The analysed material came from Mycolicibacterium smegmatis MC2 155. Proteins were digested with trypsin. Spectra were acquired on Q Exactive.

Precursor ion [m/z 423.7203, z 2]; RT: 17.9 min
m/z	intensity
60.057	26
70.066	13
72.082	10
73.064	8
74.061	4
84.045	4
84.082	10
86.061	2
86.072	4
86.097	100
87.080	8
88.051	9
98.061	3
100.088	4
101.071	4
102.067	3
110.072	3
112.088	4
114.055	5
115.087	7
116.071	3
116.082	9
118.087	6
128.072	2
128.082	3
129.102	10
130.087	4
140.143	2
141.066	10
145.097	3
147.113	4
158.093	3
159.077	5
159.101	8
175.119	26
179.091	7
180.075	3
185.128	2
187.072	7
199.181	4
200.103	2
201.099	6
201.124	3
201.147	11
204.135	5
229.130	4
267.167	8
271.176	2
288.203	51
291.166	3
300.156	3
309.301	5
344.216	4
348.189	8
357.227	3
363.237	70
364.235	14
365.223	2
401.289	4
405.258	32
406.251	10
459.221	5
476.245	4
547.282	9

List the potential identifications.
ADLAQGSGK (0.99)

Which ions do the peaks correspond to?
147.113 [y1], 204.135 [y2], 291.166 [y3], 348.189 [y4], 476.245 [y5], 547.282 [y6], 187.072 [b2], 300.156 [b3], 129.102 [y1-H2O], 130.087 [y1-NH3], 459.221 [y5-NH3], 159.077 [a2], 84.045 [imm(Q-NH3)], 84.082 [imm(K-NH3)], 86.097 [imm(L/I)], 101.071 [imm(Q)]

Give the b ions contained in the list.
b2 and b3.

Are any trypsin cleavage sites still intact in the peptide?
None.